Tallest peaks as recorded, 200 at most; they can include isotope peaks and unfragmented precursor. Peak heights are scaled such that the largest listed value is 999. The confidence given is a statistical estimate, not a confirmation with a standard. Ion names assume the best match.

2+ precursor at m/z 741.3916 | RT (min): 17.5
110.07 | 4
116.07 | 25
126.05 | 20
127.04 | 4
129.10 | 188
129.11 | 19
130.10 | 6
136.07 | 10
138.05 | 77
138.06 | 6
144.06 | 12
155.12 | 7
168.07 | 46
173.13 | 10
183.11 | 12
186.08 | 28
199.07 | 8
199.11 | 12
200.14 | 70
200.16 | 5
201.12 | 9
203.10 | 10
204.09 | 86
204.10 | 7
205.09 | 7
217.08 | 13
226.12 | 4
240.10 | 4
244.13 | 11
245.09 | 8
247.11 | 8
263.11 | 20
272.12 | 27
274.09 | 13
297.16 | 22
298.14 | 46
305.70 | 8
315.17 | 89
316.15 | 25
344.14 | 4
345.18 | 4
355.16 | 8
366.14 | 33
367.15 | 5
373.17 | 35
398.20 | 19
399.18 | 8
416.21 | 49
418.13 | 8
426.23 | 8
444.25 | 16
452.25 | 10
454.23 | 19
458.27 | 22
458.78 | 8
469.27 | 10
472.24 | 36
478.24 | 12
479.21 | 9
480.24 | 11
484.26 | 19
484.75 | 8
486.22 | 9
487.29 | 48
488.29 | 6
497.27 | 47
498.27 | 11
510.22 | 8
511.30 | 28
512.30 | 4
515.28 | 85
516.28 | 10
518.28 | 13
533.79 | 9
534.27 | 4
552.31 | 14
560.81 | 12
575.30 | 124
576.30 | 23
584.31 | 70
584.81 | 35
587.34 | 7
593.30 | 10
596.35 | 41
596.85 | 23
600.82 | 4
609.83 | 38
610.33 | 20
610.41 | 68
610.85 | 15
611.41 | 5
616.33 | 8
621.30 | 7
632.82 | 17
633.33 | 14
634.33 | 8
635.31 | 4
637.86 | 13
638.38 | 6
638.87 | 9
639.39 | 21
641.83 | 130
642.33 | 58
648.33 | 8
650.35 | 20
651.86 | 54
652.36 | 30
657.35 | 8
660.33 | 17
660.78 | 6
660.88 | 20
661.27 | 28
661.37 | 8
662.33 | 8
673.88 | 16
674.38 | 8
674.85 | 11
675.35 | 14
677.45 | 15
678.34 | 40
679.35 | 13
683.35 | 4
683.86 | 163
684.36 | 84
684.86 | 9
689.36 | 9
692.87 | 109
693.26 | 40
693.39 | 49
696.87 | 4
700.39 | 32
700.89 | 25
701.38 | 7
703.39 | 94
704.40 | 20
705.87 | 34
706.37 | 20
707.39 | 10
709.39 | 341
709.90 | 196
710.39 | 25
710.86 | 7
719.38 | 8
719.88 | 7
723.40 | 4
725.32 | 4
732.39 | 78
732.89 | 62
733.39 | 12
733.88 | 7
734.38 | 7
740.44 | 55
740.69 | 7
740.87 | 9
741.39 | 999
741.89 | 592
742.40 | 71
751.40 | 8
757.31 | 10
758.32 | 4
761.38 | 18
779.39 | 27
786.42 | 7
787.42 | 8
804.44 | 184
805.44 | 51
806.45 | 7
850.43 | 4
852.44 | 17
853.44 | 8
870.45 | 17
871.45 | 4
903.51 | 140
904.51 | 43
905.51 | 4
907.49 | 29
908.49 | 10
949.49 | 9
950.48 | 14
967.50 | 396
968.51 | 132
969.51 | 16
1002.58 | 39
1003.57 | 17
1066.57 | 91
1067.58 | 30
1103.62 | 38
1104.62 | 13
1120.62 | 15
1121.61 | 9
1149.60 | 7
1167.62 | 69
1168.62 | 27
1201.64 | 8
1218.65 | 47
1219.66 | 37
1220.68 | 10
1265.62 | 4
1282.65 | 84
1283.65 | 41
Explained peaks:
116.07,y1
263.11,y2
518.28,y4
575.30,y5
703.39,y6
804.44,y7
967.50,y8
484.26,y8++
1066.57,y9
533.79,y9++
1167.62,y10
584.31,y10++
1282.65,y11
641.83,y11++
705.87,y12++
200.14,b2
315.17,b3
416.21,b4
515.28,b5
678.34,b6
779.39,b7
907.49,b8
1120.62,b10
560.81,b10++
683.86,b12++
511.30,y5-CH4SO
639.39,y6-CH4SO
740.44,y7-CH4SO
786.42,y7-H2O
787.42,y7-NH3
903.51,y8-CH4SO
949.49,y8-H2O
950.48,y8-NH3
1002.58,y9-CH4SO
1103.62,y10-CH4SO
1149.60,y10-H2O
552.31,y10-CH4SO++
1218.65,y11-CH4SO
1265.62,y11-NH3
609.83,y11-CH4SO++
632.82,y11-H2O++
673.88,y12-CH4SO++
696.87,y12-H2O++
183.11,b2-NH3
297.16,b3-H2O
298.14,b3-NH3
398.20,b4-H2O
399.18,b4-NH3
497.27,b5-H2O
660.33,b6-H2O
761.38,b7-H2O
674.85,b12-H2O++
675.35,b12-NH3++
487.29,a5
650.35,a6
751.40,a7
709.39,precursor-CH4SO++
732.39,precursor-H2O++
741.39,precursor++
217.08,DT internal
316.15,DTV internal
345.18,KDT internal
444.25,KDTV internal
479.21,DTVY internal
136.07,immonium Y
488.29,a5 isotope
512.30,y5-CH4SO isotope
576.30,y5 isotope
584.81,y10++ isotope
610.33,y11-CH4SO++ isotope
633.33,y11-H2O++ isotope
642.33,y11++ isotope
674.38,y12-CH4SO++ isotope
679.35,b6 isotope
684.36,b12++ isotope
684.86,b12++ 2nd isotope
704.40,y6 isotope
706.37,y12++ isotope
709.90,precursor-CH4SO++ isotope
732.89,precursor-H2O++ isotope
733.39,precursor-H2O++ 2nd isotope
741.89,precursor++ isotope
742.40,precursor++ 2nd isotope
805.44,y7 isotope
806.45,y7 2nd isotope
904.51,y8-CH4SO isotope
905.51,y8-CH4SO 2nd isotope
908.49,b8 isotope
968.51,y8 isotope
969.51,y8 2nd isotope
1003.57,y9-CH4SO isotope
1067.58,y9 isotope
1104.62,y10-CH4SO isotope
1168.62,y10 isotope
1283.65,y11 isotope
Hits:
1. AKDTVYTKGRVM(ox)P [0.99]
Molecular formula: C64H108N18O20S; Theoretical neutral mass: 1480.7708 Da; Precursor mass error: -1.5 ppm; Bond coverage: 12 of 12; Protein: Beta-casein (CSN2, P05814); Position in protein: 104-116

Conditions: The specimen is from Homo sapiens. Recorded for this sample: material: breast milk. Peptides were fragmented with HCD.